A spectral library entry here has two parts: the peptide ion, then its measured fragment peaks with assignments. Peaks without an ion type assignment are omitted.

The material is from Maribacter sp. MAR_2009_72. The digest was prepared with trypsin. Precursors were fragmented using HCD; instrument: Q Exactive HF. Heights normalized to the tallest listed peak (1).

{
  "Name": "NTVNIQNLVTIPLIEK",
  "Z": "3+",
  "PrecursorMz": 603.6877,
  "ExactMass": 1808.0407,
  "peakList": [[129.102, 0.492, "y1-H2O"], [130.087, 0.131, "y1-NH3"], [147.113, 0.246, "y1"], [183.113, 0.151, "TV-H2O internal"], [183.149, 0.192, "IP-CO internal"], [187.145, 0.147, "TI-CO internal"], [188.103, 0.119, "a2"], [197.129, 0.126, "TI-H2O internal"], [200.140, 0.187, "NI-CO internal"], [201.123, 0.182, "TV internal"], [211.144, 0.251, "IP internal"], [215.138, 0.125, "TI internal"], [216.097, 0.242, "b2"], [228.134, 0.281, "NI internal"], [324.229, 0.194, "IPL internal"], [389.240, 0.154, "y3"], [429.207, 0.130, "b4"], [453.270, 0.152, "PLIE internal"], [542.293, 0.142, "b5"], [599.377, 1.000, "y5"], [653.325, 0.376, "b6-NH3"], [712.465, 0.153, "y6"], [767.371, 0.201, "b7-NH3"], [784.395, 0.261, "b7"], [813.507, 0.835, "y7"], [879.463, 0.165, "b8-H2O"], [912.581, 0.351, "y8"]]
}
Reliability: firm, 99%

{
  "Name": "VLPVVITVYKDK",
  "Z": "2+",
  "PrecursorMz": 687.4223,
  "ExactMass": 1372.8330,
  "peakList": [[129.102, 0.150, "y1-H2O"], [136.076, 0.046, "Imm-Y"], [147.113, 0.101, "y1"], [169.134, 0.605, "PV-CO internal"], [185.165, 0.499, "a2"], [197.129, 0.622, "PV internal"], [213.160, 0.215, "b2"], [262.140, 0.080, "y2"], [292.166, 0.043, "YK internal"], [296.197, 0.433, "PVV internal"], [310.213, 0.073, "b3"], [381.287, 0.058, "a4"], [390.235, 0.066, "y3"], [409.281, 0.133, "b4"], [483.287, 0.055, "y8^2+"], [553.298, 0.154, "y4"], [581.347, 1.000, "y10^2+"], [637.888, 0.063, "y11^2+"], [652.368, 0.094, "y5"], [753.414, 0.364, "y6"], [866.498, 0.456, "y7"], [965.566, 0.705, "y8"], [1064.635, 0.139, "y9"], [1161.688, 0.391, "y10"]]
}
Reliability: firm, 99%

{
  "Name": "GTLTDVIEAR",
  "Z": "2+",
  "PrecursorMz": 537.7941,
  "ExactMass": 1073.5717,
  "peakList": [[86.097, 1.000, "Imm-L/I"], [131.082, 0.062, "a2"], [159.077, 0.097, "b2"], [175.119, 0.110, "y1"], [187.144, 0.071, "TL-CO internal"], [197.128, 0.042, "TL-H2O internal"], [215.139, 0.135, "TL internal"], [244.166, 0.045, "a3"], [246.156, 0.157, "y2"], [254.150, 0.167, "b3-H2O"], [272.160, 0.043, "b3"], [375.199, 0.060, "y3"], [488.283, 0.238, "y4"], [587.351, 0.210, "y5"], [702.378, 0.343, "y6"], [803.424, 0.395, "y7"], [882.451, 0.060, "b9-H2O"], [916.509, 0.046, "y8"]]
}
Reliability: firm, 99%